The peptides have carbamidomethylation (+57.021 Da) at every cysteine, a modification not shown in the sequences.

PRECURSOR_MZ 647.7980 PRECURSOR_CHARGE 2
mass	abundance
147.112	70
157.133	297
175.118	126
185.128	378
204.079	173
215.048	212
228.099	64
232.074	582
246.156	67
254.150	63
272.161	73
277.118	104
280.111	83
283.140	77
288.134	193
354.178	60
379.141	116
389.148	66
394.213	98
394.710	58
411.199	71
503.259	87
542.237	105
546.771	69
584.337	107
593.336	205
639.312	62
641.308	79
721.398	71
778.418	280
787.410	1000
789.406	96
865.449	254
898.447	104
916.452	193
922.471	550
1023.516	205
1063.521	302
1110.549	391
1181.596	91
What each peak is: {"y1": 147.11, "a2": 204.08, "b2": 232.07, "internal PAN": 283.14, "b3": 379.14, "y7^2+": 394.21, "internal PANQ": 411.20, "internal PANQM": 542.24, "internal PANQMV": 641.31, "y7": 787.41, "y8-H2O": 898.45, "y8": 916.45, "y9": 1063.52}
Top hit: ACFEPANQMVK
How sure: 80%
Precursor neutral mass: 1293.581 Da

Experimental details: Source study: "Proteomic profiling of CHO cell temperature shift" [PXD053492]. The analysed material came from Cricetulus griseus. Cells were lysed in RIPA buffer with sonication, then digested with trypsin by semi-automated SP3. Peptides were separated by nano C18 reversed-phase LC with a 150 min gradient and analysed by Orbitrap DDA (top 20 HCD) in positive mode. Sample conditions: strain: CHO-K1 (monoclonal antibody producing); material: cells; medium: SFM-II; treatment: temperature shift to 31 °C. For digestion, trypsin was used. The instrument in this experiment was Orbitrap Eclipse; ions were fragmented by HCD.